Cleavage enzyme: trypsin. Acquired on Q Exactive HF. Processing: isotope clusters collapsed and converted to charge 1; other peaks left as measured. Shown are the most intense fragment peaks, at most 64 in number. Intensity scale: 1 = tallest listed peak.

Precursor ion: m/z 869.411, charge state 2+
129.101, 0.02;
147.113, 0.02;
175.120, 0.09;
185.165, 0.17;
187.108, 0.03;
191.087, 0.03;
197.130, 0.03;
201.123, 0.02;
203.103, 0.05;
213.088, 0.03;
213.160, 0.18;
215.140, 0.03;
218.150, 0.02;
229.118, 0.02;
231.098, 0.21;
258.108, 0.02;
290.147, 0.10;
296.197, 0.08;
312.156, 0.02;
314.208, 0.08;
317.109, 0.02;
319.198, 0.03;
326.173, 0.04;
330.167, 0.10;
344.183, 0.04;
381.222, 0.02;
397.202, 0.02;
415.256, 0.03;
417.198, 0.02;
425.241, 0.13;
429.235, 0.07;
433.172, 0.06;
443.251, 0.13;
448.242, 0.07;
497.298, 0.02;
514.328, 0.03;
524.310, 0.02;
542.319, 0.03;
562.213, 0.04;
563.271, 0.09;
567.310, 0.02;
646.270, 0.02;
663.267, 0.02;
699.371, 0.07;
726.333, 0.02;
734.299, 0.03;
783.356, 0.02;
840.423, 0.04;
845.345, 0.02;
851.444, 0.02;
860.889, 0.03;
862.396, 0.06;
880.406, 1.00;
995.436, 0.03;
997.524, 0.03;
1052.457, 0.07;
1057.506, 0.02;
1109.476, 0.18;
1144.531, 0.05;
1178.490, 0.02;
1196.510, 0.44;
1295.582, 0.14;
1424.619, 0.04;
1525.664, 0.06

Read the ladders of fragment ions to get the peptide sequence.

The precursor ion (m/z 869.411, charge 2+) has a neutral mass of 1736.807 Da.

y ladder as read from the C-terminus, with water plus a proton (19.018) as the base:
y1 147.113: +128.095 = K
y2 218.150: +71.037 = A
y3 319.198: +101.048 = T
y4 448.242: +129.044 = E
y5 563.271: +115.029 = D
y6 726.333: +163.062 = Y
y7 783.356: +57.023 = G
y8 880.406: +97.050 = P
y9 995.436: +115.030 = D
y10 1052.457: +57.021 = G
y11 1109.476: +57.019 = G
y12 1196.510: +87.034 = S
y13 1295.582: +99.072 = V
y14 1424.619: +129.037 = E
y15 1525.664: +101.045 = T
Mass difference, last y ion to MH+: 212.15 = perhaps L/I + V (order unknown)

b ladder, starting at 1.007 for a proton, read from the N-terminus:
b2 213.160: +212.153 = perhaps L/I + V (order unknown)
b3 314.208: +101.048 = T
b4 443.251: +129.043 = E
b5 542.319: +99.068 = V

The steps fix <212.153>TEVSGGDPGYDETAK, where a mass stands for residues that they leave open.

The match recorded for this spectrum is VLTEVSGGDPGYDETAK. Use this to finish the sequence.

Gap 212.153 -> VL (212.152)
The peptide's calculated mass is 1736.810 Da.

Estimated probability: 99%
Matched peaks:
129.101: y1-H2O
147.113: y1
185.165: a2
187.108: VS internal
197.130: LT-H2O internal
201.123: y2-NH3
203.103: TE-CO internal
213.088: DP internal
213.160: b2
215.140: LT internal
218.150: y2
229.118: EV internal
231.098: TE internal
296.197: b3-H2O
312.156: TEV-H2O internal
314.208: b3
317.109: SGGD internal
319.198: y3
326.173: LTE-H2O internal
330.167: TEV internal
344.183: LTE internal
415.256: a4
417.198: TEVS internal
425.241: b4-H2O
433.172: DPGY internal
443.251: b4
448.242: y4
514.328: a5
524.310: b5-H2O
542.319: b5
562.213: PGYDE internal
563.271: y5
663.267: PGYDET internal
726.333: y6
783.356: y7
862.396: y8-H2O
880.406: y8
995.436: y9
1052.457: y10
1109.476: y11
1178.490: y12-H2O
1196.510: y12
1295.582: y13
1424.619: y14
1525.664: y15